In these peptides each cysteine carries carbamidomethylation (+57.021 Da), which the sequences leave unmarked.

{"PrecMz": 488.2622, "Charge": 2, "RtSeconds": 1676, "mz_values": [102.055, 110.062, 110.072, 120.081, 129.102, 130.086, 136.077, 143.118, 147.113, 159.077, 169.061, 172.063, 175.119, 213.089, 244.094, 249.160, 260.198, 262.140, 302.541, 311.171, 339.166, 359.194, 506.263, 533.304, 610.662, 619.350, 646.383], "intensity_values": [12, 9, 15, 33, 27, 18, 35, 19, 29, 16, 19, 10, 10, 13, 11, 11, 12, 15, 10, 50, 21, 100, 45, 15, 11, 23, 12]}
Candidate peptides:
1. EGGLIFPDK (prob. 99%)
Calculated monoisotopic mass: 974.5073 Da
Precursor error: +2.6 ppm
Bond coverage: 6 of 8
Measured neutral mass: 974.510 Da
Annotation:
102.06 a1
120.08 immonium F
129.10 y1-H2O
130.09 y1-NH3
147.11 y1
159.08 a2
169.06 b2-H2O
213.09 int(PD)
244.09 b3
262.14 y2
339.17 b4-H2O
359.19 y3
506.26 y4
619.35 y5

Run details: The study characterises S-adenosylmethionine synthetase (PfSAMS) of Plasmodium falciparum with a conditional knockdown and proximity-dependent biotin identification (BioID). Parasite lines expressing PfSAMS fused to GFP-BirA were biotin-labelled, and biotinylated proteins from schizonts or gametocytes were enriched on streptavidin and compared with controls to define the PfSAMS interaction network. Conditions of this sample: organism: Plasmodium falciparum; strain: NF54; extract: streptavidin pull-down of biotinylated proteins; method: nanoLC-MS/MS Orbitrap Exploris 480 DDA positive mode. The protease here was trypsin. MS2 fragmentation method: HCD.